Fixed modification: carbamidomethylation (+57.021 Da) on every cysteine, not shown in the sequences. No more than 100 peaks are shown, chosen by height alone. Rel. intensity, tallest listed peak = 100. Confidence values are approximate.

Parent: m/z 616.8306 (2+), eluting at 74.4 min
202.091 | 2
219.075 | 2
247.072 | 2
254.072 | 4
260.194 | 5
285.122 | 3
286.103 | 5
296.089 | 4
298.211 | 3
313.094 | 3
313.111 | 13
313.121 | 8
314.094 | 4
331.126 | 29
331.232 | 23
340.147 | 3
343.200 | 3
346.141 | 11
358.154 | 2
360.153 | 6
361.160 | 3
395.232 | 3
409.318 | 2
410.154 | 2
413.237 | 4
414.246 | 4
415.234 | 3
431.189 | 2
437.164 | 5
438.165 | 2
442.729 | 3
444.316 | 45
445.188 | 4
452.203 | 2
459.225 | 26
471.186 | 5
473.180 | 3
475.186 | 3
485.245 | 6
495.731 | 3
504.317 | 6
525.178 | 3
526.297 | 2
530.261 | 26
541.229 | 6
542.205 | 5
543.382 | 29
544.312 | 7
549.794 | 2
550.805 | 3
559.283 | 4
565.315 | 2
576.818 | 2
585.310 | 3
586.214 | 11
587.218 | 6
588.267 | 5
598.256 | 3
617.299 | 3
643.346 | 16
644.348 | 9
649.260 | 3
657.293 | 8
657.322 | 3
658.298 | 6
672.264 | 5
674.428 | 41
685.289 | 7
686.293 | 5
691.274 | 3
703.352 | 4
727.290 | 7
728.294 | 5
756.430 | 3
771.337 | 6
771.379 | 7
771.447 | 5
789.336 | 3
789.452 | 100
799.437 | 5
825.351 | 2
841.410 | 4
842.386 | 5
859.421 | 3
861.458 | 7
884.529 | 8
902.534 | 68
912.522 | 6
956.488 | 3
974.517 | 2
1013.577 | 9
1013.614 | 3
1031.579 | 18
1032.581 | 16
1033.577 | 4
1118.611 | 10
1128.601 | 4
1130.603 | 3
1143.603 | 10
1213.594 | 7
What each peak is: 260.194 [y2]; 331.232 [y3]; 444.316 [y4]; 543.382 [y5]; 674.428 [y6]; 789.452 [y7]; 395.232 [y7++]; 902.534 [y8]; 1031.579 [y9]; 1118.611 [y10]; 331.126 [b3]; 789.336 [b7]; 771.447 [y7-H2O]; 884.529 [y8-H2O]; 1013.577 [y9-H2O]; 550.805 [y10-H2O++]; 313.111 [b3-H2O]; 314.094 [b3-NH3]; 541.229 [b5-H2O]; 542.205 [b5-NH3]; 672.264 [b6-H2O]; 771.337 [b7-H2O]; 247.072 [internal-DM]; 298.211 [internal-LAL]; 346.141 [internal-DMV]; 415.234 [internal-MVLA]; 445.188 [internal-SELD]; 459.225 [internal-LDMV]; 1032.581 [y9 isotope]; 1033.577 [y9 2nd isotope]
Best hit: NSELDMVLALK
Reliability: 99%
Mods: none
Elemental formula: C53H93N13O18S
Monoisotopic mass: 1231.6482 Da
Bonds covered: 9 of 10
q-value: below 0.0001
Residues the ladder does not order: L10-K11

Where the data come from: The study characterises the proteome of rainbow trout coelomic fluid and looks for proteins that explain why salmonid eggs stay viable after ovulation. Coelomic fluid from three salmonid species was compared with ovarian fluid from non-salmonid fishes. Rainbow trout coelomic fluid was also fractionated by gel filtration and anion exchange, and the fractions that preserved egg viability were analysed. The proteins were cleaved with trypsin. The instrument used was timsTOF Pro.